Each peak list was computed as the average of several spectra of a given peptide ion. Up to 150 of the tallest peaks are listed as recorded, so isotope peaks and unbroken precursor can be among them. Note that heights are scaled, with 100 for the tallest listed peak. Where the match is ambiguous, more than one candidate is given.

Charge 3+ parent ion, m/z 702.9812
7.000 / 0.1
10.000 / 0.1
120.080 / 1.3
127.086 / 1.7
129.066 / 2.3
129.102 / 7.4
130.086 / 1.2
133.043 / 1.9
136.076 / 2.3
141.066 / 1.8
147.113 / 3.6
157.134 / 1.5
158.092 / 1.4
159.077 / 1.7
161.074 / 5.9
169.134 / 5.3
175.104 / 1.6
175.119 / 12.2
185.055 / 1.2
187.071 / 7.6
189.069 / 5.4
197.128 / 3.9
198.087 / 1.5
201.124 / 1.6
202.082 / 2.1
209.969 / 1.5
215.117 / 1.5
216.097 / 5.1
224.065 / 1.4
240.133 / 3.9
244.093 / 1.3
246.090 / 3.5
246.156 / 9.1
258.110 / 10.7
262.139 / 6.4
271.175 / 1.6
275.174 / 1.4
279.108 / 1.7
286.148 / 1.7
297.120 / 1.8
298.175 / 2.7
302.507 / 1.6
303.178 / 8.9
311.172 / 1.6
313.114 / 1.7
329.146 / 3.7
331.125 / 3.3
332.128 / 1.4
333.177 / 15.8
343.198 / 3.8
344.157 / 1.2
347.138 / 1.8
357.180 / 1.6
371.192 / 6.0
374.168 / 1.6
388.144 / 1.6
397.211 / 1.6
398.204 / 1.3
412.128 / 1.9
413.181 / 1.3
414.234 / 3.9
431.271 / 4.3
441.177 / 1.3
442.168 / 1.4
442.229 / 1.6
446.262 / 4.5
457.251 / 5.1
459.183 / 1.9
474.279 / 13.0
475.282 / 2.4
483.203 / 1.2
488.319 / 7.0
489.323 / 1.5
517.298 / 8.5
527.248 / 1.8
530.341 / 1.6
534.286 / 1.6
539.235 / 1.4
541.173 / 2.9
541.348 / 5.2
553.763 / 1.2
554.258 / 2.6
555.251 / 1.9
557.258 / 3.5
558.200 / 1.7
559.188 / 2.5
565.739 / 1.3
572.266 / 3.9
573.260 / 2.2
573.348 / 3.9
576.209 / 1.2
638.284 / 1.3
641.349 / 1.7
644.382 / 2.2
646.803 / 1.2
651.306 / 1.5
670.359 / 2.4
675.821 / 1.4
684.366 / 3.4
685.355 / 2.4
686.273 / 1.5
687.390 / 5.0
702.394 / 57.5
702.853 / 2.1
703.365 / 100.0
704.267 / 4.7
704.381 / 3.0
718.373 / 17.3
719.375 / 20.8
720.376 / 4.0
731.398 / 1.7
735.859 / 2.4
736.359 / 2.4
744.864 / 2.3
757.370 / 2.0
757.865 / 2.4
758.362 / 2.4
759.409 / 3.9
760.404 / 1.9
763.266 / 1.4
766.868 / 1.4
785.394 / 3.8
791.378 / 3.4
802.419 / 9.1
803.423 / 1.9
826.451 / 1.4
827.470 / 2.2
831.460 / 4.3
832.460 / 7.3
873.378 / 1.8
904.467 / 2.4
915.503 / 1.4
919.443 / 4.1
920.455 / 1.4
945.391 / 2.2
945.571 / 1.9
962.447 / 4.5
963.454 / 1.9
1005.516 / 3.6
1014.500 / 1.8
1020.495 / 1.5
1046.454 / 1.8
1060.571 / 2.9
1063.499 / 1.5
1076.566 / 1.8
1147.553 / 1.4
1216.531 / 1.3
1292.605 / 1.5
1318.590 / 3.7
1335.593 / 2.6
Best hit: GMGESNPVTGNTC(cam)DNVK(carb)QR
Confidence: 99%
Other contenders: -
Mods: carbamidomethylation on C13 and carbamylation on K17
Explained intensity: 21%
Residues whose order the peaks leave open: G1-M2, E4-N6, P7-T9, G10-N11
Assignments: Imm-C(cam) 133.043, y1-NH3+ 158.092, a2+ 161.074, y1+ 175.119, b2+ 189.069, b3+ 246.090, y2-NH3+ 286.148, int. PVT 298.175, y2+ 303.178, int. NPV 311.172, int. ESN-H2O 313.114, int. DNV 329.146, int. ESN 331.125, int. ESN 13C 332.128, int. TGNT 374.168, int. GESN 388.144, int. SNPV 398.204, y3-NH3+ 457.251, y3+ 474.279, y3+ 13C 475.282, b6-H2O+ 558.200, b6-NH3+ 559.188, y4+ 573.348, b6+ 576.209, y5-NH3+ 670.359, y5+ 687.390, y13-H2O++ 757.370, y13-H2O++ 13C 757.865, y13-H2O++ 13C2 758.362, y6-NH3+ 785.394, y6+ 802.419, y6+ 13C 803.423, b9+ 873.378, y7+ 962.447, y7+ 13C 963.454, y8+ 1063.499, y11-NH3+ 1318.590

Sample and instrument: Origin (species): Escherichia coli. Fragmentation | HCD.